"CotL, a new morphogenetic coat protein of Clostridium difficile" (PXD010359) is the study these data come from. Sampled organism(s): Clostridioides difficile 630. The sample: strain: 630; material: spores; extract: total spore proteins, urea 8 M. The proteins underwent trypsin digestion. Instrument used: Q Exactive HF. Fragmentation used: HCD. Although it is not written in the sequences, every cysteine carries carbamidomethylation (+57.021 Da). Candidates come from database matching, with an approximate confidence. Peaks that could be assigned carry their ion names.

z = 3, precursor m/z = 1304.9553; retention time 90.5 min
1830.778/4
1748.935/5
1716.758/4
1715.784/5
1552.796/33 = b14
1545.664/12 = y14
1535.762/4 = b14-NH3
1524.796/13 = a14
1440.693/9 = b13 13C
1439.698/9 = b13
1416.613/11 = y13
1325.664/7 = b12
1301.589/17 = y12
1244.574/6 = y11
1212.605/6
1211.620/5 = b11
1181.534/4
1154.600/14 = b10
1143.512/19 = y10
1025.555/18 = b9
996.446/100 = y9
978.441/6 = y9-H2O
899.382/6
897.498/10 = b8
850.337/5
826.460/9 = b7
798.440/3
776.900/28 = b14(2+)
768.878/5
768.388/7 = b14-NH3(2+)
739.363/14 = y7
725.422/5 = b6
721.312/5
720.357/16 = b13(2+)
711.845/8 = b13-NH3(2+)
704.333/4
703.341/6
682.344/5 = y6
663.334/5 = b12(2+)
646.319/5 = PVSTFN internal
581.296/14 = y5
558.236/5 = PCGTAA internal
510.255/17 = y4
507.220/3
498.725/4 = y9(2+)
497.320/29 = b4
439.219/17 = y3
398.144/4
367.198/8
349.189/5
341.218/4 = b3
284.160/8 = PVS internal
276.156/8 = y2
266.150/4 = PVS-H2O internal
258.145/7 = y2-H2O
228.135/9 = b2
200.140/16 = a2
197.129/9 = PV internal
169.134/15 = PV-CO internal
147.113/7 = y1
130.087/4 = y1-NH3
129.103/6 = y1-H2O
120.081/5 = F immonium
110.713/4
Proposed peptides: {"NILRPMTAQEGNNLPVSTFNGIEDGTFPCGTAAYEK": "very high, 99%"}
PTMs: only the fixed ones; Elemental formula: C169H262N46O57S2; Theoretical neutral mass: 3911.8458 Da; Precursor mass error: -0.5 ppm; Intensity explained: 87%; Protein match: Pyruvate:ferredoxin oxidoreductase (pfo, Q183B6); Order not fixed by the main ion series: N1-I2, P5-M6, P15-I22, P28-C29